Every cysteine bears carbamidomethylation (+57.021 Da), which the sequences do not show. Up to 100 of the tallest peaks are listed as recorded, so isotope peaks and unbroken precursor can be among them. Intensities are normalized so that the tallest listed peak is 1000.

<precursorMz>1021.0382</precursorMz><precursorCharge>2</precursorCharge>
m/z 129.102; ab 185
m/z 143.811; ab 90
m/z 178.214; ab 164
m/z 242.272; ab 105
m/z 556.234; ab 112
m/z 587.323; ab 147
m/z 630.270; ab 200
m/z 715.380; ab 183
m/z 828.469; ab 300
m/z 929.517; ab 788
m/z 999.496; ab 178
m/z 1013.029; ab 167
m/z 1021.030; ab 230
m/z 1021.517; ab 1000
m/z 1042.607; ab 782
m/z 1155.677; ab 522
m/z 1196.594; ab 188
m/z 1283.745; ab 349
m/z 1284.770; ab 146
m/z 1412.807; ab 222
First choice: KEDEGAQQLLTLQNQVAR
Certainty: 0.90
Runners-up: -
Modified residues: none
Molecular formula: C85H145N27O31
Monoisotopic mass: 2040.0600 Da
Mass error: +0.9 ppm
Bond coverage: 8 of 17
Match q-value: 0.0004
Precursor neutral mass: 2040.062 Da
Order taken from the database: K1-A6, N14-R18
Peaks accounted for: y5 at 587.323, b6 at 630.270, y6 at 715.380, y7 at 828.469, y8 at 929.517, p 2+ at 1021.030, y9 at 1042.607, y10 at 1155.677, b11-NH3 at 1196.594, y11 at 1283.745

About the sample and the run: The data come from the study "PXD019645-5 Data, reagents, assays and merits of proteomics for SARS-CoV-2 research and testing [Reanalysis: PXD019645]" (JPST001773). Cell lysate digested and fractionated offline (about 48 fractions); fractions analysed by LC-MS/MS on an Orbitrap Fusion Lumos, processed with MaxQuant. Peptides were produced with trypsin as the protease. Source instrument: Orbitrap Fusion Lumos.